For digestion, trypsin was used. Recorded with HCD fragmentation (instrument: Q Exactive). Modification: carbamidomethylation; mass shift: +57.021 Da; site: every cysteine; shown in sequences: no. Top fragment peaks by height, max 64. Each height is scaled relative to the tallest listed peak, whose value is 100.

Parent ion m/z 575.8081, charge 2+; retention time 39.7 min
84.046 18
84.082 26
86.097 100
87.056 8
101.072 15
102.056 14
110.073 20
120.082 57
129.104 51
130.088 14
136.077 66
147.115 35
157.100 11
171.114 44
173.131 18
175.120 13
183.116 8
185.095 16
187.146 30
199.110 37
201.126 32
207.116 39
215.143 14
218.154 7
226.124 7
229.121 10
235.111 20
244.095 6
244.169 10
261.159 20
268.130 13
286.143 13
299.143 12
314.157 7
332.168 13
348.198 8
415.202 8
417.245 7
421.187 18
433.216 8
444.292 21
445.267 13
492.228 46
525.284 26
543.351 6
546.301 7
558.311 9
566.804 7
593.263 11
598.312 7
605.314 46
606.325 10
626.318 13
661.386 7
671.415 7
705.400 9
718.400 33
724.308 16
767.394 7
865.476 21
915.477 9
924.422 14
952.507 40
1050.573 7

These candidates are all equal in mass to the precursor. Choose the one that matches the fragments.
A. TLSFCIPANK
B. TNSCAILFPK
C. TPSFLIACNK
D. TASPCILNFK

Result: C, TPSFLIACNK. The number of matched b and y ions is 4 for A, 3 for B, 13 for C and 2 for D.

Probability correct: 99%
Fragment assignments: imm(K-NH3) (84.082) | imm(L/I) (86.097) | imm(N) (87.056) | imm(F) (120.082) | y1-H2O (129.104) | y1-NH3 (130.088) | y1 (147.115) | internal PS-CO (157.100) | a2 (171.114) | internal PS (185.095) | b2 (199.110) | internal SF-CO (207.116) | internal SF (235.111) | y2 (261.159) | b3-H2O (268.130) | b3 (286.143) | internal PSF-H2O (314.157) | internal PSF (332.168) | internal SFL (348.198) | b4-H2O (415.202) | y3 (421.187) | b4 (433.216) | y4 (492.228) | y9²⁺ (525.284) | b5 (546.301) | parent-H2O²⁺ (566.804) | y5 (605.314) | y6 (718.400) | y7 (865.476) | y8 (952.507)